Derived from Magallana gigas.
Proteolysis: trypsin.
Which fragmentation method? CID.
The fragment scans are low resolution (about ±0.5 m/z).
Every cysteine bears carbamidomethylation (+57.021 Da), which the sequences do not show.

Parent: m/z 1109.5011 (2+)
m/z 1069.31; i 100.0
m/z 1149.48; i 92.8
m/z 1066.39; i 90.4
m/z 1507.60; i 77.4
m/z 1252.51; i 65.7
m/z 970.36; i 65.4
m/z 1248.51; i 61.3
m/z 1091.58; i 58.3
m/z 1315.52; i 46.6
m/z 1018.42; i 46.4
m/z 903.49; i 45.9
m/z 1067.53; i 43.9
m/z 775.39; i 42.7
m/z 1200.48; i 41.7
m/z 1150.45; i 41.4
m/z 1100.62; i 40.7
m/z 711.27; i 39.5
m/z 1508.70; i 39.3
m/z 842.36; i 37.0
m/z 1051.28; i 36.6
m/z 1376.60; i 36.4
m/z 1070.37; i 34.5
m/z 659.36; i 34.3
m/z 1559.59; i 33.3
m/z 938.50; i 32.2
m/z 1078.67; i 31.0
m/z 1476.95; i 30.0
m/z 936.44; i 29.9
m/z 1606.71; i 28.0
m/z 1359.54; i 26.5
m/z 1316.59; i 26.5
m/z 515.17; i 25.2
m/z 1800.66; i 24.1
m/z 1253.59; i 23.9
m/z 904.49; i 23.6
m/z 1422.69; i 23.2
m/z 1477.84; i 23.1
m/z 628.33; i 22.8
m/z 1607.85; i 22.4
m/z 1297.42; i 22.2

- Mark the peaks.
  y_6	659.36
y_8 +ED	903.49
y_9 +D	1018.42
y_10 +M	1149.48
y_11 +V	1248.51
y_12 +Q	1376.60
y_13 +M	1507.60
y_14 +V	1606.71
b_6	711.27
b_7 +M	842.36
b_8 +Q	970.36
b_9 +V	1069.31
b_10 +M	1200.48
b_11 +D	1315.52
b_13 +ED	1559.59
b_15 +LQ	1800.66
b_16^2 +A	936.44
y_12-NH3	1359.54
b_11-H2O	1297.42
prec-H2O^2	1100.62
y_8 iso1	904.49
b_9 iso1	1070.37
y_10 iso1	1150.45
b_11 iso1	1316.59
y_13 iso1	1508.70
y_14 iso1	1607.85

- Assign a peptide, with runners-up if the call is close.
  HTDEEVMQVMDEDLQALSK
Probability: 99%
Runners-up: none found

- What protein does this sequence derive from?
  Failed axon connections-like protein (A0A8W8KZV7), residues 196 to 214.

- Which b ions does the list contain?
  b6, b7, b8, b9, b10, b11, b13, b15 and b16.